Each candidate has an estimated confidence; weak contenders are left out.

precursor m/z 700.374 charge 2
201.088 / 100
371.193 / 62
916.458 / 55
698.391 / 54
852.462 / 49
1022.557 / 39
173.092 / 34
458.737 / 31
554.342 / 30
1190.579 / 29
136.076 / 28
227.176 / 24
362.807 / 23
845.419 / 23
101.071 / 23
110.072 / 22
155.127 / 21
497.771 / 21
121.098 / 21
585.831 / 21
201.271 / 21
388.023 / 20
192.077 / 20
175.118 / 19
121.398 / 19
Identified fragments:
| m/z | ion |
|---|---|
| 201.088 | b2 |
| 371.193 | b4 |
| 916.458 | y10 |
| 698.391 | y8 |
| 173.092 | a2 |
| 458.737 | y10^2+ |
| 554.342 | y6 |
| 845.419 | y9 |
| 155.127 | y1 |
Putative peptide: AEIGIAM(ox)GSGTAVAK(+8) (99%)
Chemical formula: C52[13C]6H102N14[15N]2O21S; Calculated monoisotopic mass: 1398.7268 Da; Explained intensity: 51%; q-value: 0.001; Measured neutral mass: 1398.733 Da; Stretches of unproven order: A1-E2, I3-G4, G8-S9, G10-A14

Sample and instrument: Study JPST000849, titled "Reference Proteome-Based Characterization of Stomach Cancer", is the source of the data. The sample is from Homo sapiens. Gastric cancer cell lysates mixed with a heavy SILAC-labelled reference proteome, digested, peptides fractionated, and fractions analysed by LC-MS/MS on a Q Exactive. Digestion: trypsin. Data were collected with HCD fragmentation on Q Exactive.